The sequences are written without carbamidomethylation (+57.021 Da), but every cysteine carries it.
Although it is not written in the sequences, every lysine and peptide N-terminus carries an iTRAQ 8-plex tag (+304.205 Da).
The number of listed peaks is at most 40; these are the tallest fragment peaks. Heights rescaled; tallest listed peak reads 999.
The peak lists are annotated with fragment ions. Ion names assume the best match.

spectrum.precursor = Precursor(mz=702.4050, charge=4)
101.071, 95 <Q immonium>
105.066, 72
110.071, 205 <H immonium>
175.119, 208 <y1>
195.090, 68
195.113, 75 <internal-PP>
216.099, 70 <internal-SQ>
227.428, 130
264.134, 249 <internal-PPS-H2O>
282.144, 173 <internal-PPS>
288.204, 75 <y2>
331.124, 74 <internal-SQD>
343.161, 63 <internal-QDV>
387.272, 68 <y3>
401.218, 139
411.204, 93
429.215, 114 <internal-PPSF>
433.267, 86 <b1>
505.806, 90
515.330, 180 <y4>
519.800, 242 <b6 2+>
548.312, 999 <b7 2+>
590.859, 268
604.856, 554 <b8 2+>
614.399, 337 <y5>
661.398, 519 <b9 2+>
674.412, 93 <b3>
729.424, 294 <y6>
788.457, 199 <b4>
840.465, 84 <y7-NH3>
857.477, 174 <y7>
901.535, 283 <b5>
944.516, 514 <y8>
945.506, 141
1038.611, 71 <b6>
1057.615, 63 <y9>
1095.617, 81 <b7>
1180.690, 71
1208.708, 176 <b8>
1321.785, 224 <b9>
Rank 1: QQLNIHGLLPPSFISQDVQVLR 90%
Elemental formula: C120[13C]7H208N35[15N]O35
Calculated mass: 2805.5808 Da
Mass error: +3.6 ppm
Cleavages seen: 17 of 21
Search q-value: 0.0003
Order taken from the database: Q2-L3, P10-F13

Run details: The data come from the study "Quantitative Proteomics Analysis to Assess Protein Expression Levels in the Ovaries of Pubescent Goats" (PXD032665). The sample is from Capra hircus. The sample: strain: Anhui white goat; material: ovary; itraq mix: prepubertal and pubertal ovaries. The proteins had been digested by trypsin. Note that the instrument was Q Exactive HF.